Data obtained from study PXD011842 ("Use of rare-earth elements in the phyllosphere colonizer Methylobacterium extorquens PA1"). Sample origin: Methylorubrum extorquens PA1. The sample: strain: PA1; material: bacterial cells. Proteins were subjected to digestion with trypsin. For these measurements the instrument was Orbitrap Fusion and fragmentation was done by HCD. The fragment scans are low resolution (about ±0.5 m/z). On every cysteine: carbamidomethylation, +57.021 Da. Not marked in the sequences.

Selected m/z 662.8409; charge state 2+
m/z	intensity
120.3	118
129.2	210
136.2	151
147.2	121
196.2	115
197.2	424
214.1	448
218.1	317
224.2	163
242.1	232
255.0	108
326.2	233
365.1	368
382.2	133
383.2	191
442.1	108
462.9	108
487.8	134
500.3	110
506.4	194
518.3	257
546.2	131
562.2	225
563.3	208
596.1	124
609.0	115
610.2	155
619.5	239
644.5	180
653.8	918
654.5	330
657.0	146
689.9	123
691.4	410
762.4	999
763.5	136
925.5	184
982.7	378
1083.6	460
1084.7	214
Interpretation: QLTGYAESSGIAK
Match probability: 99%
Precursor mass error: +0.2 ppm
Share of listed intensity explained: 63%
Bond coverage: 7 of 12
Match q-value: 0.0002
From protein: DNA gyrase subunit B (gyrB, A0A2N9ARK0)
Residues: 304-316
Order not fixed by the main ion series: Q1-L2, E7-I11
Fragment assignments:
mz,ion
147.2,y1
218.1,y2
691.4,y7
762.4,y8
925.5,y9
982.7,y10
1083.6,y11
242.1,b2
563.3,b5
129.2,y1-H2O
224.2,b2-H2O
326.2,b3-NH3
382.2,b4-H2O
383.2,b4-NH3
546.2,b5-NH3
214.1,a2
653.8,precursor-H2O²⁺
136.2,Imm-Y
763.5,y8 M+1
1084.7,y11 M+1